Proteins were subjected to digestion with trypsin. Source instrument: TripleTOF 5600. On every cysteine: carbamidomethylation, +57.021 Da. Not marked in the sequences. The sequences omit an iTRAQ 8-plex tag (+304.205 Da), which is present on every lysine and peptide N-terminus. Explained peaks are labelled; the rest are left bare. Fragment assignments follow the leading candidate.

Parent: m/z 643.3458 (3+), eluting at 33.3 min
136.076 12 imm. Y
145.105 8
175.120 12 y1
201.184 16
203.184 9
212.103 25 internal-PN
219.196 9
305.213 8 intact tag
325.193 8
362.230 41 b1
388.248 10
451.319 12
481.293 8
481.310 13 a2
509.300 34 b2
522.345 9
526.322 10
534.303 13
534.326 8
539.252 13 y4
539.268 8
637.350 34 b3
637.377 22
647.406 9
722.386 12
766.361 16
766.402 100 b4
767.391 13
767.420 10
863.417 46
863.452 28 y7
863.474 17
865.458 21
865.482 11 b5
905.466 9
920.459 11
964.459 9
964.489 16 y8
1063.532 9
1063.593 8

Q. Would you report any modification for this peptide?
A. No, none.

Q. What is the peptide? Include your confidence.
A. GFQEVVTPNIYNSR
Assignment confidence: 99%

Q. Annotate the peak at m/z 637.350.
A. What appears at m/z 637.350 is b3, namely the first 3 residues (GFQ), charge 1+.

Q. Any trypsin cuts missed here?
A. None.

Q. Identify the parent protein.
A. threonine--tRNA ligase (TARS1, A0ABI7Z6J8), residues 368 to 381.

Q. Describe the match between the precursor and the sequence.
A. The mass error is +2.6 ppm, as the calculated m/z is 643.3442.